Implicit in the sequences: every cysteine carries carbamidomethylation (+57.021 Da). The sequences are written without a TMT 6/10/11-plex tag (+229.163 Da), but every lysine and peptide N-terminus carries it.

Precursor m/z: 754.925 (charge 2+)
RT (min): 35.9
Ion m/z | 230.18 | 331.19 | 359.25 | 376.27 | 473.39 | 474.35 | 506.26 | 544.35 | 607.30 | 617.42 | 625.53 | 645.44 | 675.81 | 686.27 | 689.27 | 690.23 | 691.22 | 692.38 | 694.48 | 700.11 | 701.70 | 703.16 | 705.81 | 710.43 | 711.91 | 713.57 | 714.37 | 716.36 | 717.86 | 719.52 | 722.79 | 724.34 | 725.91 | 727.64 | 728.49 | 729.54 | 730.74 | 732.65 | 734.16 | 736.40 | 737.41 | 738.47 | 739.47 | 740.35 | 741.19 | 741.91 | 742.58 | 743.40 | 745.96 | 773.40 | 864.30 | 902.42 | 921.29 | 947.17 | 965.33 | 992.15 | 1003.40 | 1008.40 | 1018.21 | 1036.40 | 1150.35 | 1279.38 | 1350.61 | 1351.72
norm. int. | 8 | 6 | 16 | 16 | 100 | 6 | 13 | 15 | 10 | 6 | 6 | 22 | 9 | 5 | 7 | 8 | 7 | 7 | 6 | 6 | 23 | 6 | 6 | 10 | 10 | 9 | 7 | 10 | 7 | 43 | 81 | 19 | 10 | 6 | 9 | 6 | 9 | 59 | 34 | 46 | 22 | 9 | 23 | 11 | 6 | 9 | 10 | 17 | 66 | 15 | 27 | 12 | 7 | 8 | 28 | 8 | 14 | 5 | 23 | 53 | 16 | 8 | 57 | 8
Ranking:
  EFTEQTAPK [near certain]
PTMs: only the fixed ones
Matched intensity: 43%
Observed mass: 1507.835 Da
Peptide ends: one end was not made by the enzyme
Order not shown by the fragments: none
Explained peaks: y1+ at 376.27, y2+ at 473.39, y3+ at 544.35, y4+ at 645.44, y5+ at 773.40, y6+ at 902.42, y7+ at 1003.40, b1+ at 359.25, b2+ at 506.26, b3+ at 607.30, b4+ at 736.40, b5+ at 864.30, b6+ at 965.33, b7+ at 1036.40, a1+ at 331.19, a7+ at 1008.40, p-H2O++ at 745.96, y2+ isotope at 474.35, b4+ isotope at 737.41

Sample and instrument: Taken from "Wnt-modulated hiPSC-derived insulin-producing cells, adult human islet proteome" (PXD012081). Species: Homo sapiens. Sample conditions: run type: fraction series; material: hiPSC-derived pancreatic endocrine cells and adult pancreatic islets (mixed in TMT pool); extract: basic pH reversed-phase peptide fraction. The enzyme used for digestion was trypsin. Setup: Orbitrap Fusion, CID. Fragment tolerance: 0.5 m/z.